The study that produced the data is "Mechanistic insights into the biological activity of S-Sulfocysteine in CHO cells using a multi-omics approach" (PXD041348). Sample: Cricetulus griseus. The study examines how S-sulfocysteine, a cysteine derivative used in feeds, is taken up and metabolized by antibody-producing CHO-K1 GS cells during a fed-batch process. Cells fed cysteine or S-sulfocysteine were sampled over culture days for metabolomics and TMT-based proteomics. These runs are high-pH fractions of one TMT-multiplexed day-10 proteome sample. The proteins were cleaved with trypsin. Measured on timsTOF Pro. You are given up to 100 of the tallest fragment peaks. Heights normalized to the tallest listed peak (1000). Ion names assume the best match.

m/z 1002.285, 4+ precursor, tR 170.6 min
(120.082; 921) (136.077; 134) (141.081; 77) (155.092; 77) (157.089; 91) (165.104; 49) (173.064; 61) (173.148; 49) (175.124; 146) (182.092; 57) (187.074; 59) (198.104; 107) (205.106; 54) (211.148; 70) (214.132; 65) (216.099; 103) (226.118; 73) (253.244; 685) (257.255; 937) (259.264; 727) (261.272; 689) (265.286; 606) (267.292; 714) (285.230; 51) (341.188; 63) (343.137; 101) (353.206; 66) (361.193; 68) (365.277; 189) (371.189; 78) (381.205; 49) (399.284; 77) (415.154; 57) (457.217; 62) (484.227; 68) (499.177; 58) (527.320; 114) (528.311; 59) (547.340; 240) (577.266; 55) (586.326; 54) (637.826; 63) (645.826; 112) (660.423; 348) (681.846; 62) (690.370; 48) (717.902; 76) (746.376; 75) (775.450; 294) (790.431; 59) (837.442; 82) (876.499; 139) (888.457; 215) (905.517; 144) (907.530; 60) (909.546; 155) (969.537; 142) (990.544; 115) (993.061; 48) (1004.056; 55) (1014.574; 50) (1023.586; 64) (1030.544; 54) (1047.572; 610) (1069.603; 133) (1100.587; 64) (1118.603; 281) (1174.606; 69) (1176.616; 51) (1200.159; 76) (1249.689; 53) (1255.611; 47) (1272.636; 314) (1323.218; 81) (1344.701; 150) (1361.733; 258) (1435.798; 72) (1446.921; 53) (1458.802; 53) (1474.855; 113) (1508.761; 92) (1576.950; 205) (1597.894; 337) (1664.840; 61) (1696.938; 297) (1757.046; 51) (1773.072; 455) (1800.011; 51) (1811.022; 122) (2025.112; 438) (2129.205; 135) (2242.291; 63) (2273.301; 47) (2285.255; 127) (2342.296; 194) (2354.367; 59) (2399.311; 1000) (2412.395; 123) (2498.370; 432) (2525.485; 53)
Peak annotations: 577.27: y4; 888.46: y7; 717.90: y9++; 1696.94: y11; 905.52: y12++; 969.54: y13++; 2025.11: y14; 1069.60: y15++; 2285.26: y16; 2342.30: y17; 2399.31: y18; 1200.16: y18++; 2498.37: y19; 1249.69: y19++; 1323.22: y20++; 547.34: b2; 660.42: b3; 775.45: b4; 876.50: b5; 990.54: b6; 1047.57: b7; 1118.60: b8; 1508.76: b12; 1664.84: b14; 790.43: y10-H2O++; 1004.06: y14-H2O++; 1030.54: b7-NH3; 1100.59: b8-H2O; 1272.64: b10-H2O; 216.10: internal TN; 120.08: Imm-F; 136.08: Imm-Y
Peptide candidates:
- (+304.21)-EIIDTNGAGDAFVGGFLSQLVYNK(+304.21)PLTEC(+57.02)IR - 99%
Theoretical neutral mass: 4005.1167 Da
Cleavages seen: 20 of 30
Protein: Adenosine kinase (ADK, P55262)
Stretches of unproven order: E1-I2, G9-A11, V21-Y22, N23-K24, P25-T27, E28-R31